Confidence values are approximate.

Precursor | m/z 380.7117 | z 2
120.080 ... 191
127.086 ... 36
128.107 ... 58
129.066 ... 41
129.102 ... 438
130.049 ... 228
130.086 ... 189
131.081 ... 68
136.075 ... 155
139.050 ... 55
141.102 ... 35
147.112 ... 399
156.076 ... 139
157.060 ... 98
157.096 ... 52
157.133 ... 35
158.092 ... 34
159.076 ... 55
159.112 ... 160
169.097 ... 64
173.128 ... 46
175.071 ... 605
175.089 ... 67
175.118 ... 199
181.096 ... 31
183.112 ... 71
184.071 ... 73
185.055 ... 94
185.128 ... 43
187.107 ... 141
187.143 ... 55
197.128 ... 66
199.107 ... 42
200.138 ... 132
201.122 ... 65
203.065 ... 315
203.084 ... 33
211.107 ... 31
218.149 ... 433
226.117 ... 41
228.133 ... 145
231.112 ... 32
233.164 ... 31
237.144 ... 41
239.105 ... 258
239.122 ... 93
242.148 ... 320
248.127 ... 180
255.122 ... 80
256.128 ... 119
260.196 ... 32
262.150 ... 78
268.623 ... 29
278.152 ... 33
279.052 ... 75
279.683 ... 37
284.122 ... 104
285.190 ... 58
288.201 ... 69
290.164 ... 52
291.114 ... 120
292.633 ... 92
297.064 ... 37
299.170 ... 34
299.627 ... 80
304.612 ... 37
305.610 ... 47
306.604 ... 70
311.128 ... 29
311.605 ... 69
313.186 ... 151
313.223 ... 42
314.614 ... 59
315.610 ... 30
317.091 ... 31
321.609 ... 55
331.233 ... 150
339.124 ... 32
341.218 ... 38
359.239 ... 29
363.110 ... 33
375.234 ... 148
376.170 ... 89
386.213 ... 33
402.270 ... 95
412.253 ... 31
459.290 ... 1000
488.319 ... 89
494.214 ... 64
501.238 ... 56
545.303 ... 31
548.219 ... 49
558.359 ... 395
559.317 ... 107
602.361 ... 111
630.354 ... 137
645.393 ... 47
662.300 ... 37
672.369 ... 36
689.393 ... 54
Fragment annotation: 147.11 (y1); 260.20 (y2); 331.23 (y3); 459.29 (y4); 558.36 (y5); 279.68 (y5^2); 645.39 (y6); 203.07 (b2); 129.10 (y1-H2O); 130.09 (y1-NH3); 313.22 (y3-H2O); 185.06 (b2-H2O); 284.12 (b3-H2O); 175.07 (a2); 299.17 (internal-VQA); 313.19 (internal-QAL); 412.25 (internal-VQAL)
Putative peptide: DSVQALK, confident
Mods: none
Monoisotopic mass: 759.4127 Da
Error: -5.0 ppm
Bond coverage: 6 of 6
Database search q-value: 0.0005
Protein: C-type lectin domain family 11 member A (Clec11a, O88200)
Position in protein: 160-166

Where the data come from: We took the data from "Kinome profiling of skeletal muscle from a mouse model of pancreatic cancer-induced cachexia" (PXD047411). The biological source of the sample is Mus musculus. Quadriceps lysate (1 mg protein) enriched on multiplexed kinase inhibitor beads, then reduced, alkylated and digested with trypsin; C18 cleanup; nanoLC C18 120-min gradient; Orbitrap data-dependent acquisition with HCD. Experimental condition: strain: C57BL/6J; material: quadriceps muscle; extract: multiplexed kinase inhibitor bead enrichment. The digesting enzyme was trypsin. Fragment spectra were generated by HCD and measured on Q Exactive HF.